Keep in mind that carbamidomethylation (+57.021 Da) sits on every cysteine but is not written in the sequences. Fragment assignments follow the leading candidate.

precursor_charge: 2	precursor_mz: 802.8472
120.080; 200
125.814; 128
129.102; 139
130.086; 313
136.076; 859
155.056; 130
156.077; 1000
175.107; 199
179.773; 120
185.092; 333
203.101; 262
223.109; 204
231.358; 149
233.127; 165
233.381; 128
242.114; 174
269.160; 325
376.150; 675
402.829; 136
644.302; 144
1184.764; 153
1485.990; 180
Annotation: y1 +H (156.077), y2 +I (269.160), y5 +PYD (644.302), b2 +TT (203.101), b2-H2O (185.092), b3-H2O (242.114), a2 (175.107), int. PYD (376.150), imm(Y) (136.076)
Best match: TTGSYSYGGSPYDIH, probable
Mods: none; Molecular formula: C71H97N17O26; Monoisotopic mass: 1603.6791 Da; Matched intensity: 65%; Backbone bonds with an ion: 4 of 14; Neutral mass: 1603.680 Da; Order not fixed by the main ion series: G3-S10, P11-D13

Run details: The protease used was trypsin. Which fragmentation method? HCD.